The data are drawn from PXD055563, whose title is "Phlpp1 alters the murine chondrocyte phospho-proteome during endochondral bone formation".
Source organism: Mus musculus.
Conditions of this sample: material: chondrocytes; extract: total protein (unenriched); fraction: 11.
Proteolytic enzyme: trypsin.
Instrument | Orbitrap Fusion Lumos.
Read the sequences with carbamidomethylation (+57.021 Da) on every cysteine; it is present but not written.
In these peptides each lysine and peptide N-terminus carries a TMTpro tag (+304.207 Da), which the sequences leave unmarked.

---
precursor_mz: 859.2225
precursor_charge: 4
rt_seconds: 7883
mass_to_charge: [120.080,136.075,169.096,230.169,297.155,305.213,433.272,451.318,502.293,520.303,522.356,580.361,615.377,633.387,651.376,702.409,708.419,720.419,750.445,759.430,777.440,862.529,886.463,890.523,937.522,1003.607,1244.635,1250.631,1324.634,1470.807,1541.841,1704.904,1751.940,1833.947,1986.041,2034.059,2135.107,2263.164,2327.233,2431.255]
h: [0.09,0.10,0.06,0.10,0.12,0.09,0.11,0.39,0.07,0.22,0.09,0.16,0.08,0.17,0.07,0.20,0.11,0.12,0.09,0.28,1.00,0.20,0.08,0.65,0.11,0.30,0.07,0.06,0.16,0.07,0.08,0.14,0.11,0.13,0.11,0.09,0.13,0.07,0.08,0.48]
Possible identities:
* GASLSGLLPAQTSLEYALLDAVTQQEK with a sodium ion in place of a proton (+21.982 Da) (unlocalised)	0.90
Source protein: NHL repeat-containing protein 2 (Nhlrc2, Q8BZW8)
Peak annotations: 777.440 b_6, 890.523 b_7, 2431.255 y_19, 451.318 y_1, 1003.607 b_8, 759.430 b_6-H2O, 520.303 b_3, 862.529 a_7, 702.409 b_5-H2O, 633.387 b_4, 580.361 y_2, 1704.904 y_12, 1833.947 y_13, 2135.107 y_16, 720.419 b_5, 297.155 int PAQ, 708.419 y_3, 937.522 y_5, 433.272 b_2, 136.075 imm Y, 2034.059 y_15, 305.213 intact tag, 1541.841 y_11, 2327.233 b_20, 615.377 b_4-H2O, 1244.635 y_8, 1470.807 y_10, 502.293 b_3-H2O, 2263.164 y_17, 169.096 int PA